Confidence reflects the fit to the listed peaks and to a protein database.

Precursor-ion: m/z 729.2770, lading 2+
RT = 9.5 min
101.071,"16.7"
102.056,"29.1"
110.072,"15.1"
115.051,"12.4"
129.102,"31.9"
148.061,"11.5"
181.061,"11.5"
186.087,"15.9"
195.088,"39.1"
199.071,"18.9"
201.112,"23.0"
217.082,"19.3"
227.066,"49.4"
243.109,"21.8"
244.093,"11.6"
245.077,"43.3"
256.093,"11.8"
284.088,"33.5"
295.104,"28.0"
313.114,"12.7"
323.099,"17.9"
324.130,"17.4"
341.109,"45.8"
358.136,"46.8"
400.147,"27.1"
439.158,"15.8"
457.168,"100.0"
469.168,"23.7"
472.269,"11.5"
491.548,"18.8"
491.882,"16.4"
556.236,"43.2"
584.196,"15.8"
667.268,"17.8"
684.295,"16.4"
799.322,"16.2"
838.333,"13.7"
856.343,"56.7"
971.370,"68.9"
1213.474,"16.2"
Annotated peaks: 400.147 (y3+ +HED) | 457.168 (y4+ +G) | 556.236 (y5+ +V) | 684.295 (y6+ +Q) | 799.322 (y7+ +D) | 856.343 (y8+ +G) | 971.370 (y9+ +D) | 1213.474 (y12+ +GGQ) | 245.077 (b2+ +ED) | 439.158 (y4-H2O+) | 667.268 (y6-NH3+) | 838.333 (y8-H2O+) | 227.066 (b2-H2O+) | 284.088 (b3-H2O+) | 341.109 (b4-H2O+) | 469.168 (b5-H2O+) | 584.196 (b6-H2O+) | 102.056 (a1+) | 217.082 (a2+) | 115.051 (internal GG) | 186.087 (internal GQ) | 195.088 (internal GH) | 243.109 (internal GGQ) | 244.093 (internal QD) | 324.130 (internal GHE) | 358.136 (internal DGGQ) | 101.071 (Imm-Q) | 110.072 (Imm-H)
Putative peptide: EDGGQDGDQVGHED (firm)
Modified residues: none | Molecular formula: C55H80N18O29 | Error: +3.8 ppm | Matched intensity: 80% | Bonds covered: 8 of 13 | Precursor neutral mass: 1456.539 Da | Stretches of unproven order: E1-D2, G3-Q5, H12-D14

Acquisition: Material from Mus musculus was analysed. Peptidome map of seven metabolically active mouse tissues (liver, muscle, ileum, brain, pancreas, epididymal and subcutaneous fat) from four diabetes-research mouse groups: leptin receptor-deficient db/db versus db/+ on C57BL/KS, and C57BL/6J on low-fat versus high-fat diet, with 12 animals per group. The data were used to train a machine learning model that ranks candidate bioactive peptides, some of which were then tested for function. Experimental condition: material: brain; strain: C57BL/KS; genotype: Lepr db/+; health: lean control; time: age 15 weeks. Sample preparation did not include digestion with a protease. Fragmentation type: HCD.